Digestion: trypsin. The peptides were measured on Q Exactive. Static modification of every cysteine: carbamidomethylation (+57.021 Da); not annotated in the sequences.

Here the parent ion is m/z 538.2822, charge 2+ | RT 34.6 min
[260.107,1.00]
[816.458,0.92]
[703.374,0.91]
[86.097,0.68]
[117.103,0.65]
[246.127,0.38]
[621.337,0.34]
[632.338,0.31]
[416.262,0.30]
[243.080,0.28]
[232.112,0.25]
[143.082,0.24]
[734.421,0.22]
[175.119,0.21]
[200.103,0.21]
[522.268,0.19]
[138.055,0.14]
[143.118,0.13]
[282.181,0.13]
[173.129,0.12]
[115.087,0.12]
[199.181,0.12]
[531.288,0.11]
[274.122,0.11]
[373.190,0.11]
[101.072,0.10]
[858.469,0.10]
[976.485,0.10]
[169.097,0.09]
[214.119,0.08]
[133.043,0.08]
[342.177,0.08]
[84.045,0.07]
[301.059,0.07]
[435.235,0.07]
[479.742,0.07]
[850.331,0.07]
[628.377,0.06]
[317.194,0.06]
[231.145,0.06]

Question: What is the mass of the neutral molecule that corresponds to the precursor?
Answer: Using (m/z − 1.00728) × 2, the mass is 1074.550 Da.

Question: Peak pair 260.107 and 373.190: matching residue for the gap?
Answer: Peak-to-peak difference 113.083; matches leucine or isoleucine (L/I), residue mass 113.084.

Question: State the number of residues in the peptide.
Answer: Its length is 10 residues.

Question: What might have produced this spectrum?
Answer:
- VCIATDVAAR: 0.99

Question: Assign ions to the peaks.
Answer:
86.10 → Imm-L/I
115.09 → internal-AA-CO
133.04 → Imm-C(cam)
143.08 → internal-AA
175.12 → y1
232.11 → a2
246.13 → internal-CI-CO
260.11 → b2
274.12 → internal-CI
317.19 → y3
373.19 → b3
416.26 → y4
479.74 → y9-H2O++
531.29 → y5
632.34 → y6
703.37 → y7
816.46 → y8
976.49 → y9

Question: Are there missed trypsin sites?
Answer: It has none.